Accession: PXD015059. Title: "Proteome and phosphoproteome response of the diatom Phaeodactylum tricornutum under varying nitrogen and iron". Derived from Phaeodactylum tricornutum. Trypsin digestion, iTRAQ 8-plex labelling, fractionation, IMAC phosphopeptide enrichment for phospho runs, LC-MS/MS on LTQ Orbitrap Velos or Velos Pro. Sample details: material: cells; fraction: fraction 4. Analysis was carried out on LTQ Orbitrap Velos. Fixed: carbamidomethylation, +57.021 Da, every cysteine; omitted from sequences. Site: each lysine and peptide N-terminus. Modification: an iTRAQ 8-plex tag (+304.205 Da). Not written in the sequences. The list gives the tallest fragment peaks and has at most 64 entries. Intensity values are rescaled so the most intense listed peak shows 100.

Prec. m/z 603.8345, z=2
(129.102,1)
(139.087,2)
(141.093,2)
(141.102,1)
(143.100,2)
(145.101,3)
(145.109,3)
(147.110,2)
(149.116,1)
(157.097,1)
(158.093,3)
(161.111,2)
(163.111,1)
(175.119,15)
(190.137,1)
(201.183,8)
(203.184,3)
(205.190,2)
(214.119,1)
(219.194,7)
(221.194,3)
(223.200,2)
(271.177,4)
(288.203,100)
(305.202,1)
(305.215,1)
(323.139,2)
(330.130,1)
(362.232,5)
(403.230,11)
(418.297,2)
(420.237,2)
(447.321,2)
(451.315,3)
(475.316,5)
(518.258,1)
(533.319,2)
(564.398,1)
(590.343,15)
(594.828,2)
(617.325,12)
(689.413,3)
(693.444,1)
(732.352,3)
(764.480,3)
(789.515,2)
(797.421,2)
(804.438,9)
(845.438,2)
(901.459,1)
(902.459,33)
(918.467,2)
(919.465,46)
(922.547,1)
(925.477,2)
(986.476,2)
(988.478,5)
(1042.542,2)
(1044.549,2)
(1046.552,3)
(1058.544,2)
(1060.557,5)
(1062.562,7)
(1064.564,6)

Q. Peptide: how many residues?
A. Residues: 8.

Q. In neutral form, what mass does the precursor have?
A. 1205.654 Da, i.e. (m/z − 1.00728) × 2.

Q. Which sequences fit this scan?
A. LGDVTEP(ox)R (0.99)

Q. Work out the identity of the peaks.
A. {"y1": 175.119, "y4": 518.258, "y5": 617.325, "y6": 732.352, "b1": 418.297, "b2": 475.316, "b3": 590.343, "b4": 689.413, "y1-NH3": 158.093, "a2": 447.321, "precursor-H2O++": 594.828, "cleaved tag": 305.215}

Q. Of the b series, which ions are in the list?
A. b1, b2, b3 and b4.